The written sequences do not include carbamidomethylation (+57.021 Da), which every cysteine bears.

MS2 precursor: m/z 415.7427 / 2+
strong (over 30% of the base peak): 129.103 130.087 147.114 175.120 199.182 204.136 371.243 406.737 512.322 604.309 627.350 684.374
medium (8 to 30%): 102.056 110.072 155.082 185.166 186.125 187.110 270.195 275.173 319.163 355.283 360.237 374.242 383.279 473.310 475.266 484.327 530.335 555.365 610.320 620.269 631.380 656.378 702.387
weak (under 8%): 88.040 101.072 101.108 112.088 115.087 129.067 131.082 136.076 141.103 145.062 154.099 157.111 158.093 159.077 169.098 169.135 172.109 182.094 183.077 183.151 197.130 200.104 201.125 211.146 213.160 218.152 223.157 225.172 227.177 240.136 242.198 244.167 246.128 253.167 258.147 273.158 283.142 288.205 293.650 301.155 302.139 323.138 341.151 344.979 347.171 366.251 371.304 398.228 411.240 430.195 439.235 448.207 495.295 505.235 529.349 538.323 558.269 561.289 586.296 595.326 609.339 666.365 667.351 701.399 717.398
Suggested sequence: QAGTVVGAK 0.80; or QATGVVGAK 0.20
Neutral mass: 829.471 Da
Peak labels (first sequence): y1 (147.114); y2 (218.152); y3 (275.173); y4 (374.242); y5 (473.310); y7 (631.380); b2 (200.104); b8 (684.374); y1-18 (129.103); y1-17 (130.087); y2-17 (201.125); y3-17 (258.147); b2-18 (182.094); b2-17 (183.077); b4-17 (341.151); b5-18 (439.235); b7-18 (595.326); b8-18 (666.365); b8-17 (667.351); a1 (101.072); a2 (172.109); a8 (656.378); precursor-18^2+ (406.737); immonium K (101.108)

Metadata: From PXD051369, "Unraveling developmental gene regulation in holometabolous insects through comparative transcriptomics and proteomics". Derived from Bombyx mori. Proteins were digested with trypsin. The measurements used Orbitrap Exploris 480 as the mass spectrometer and HCD for fragmentation.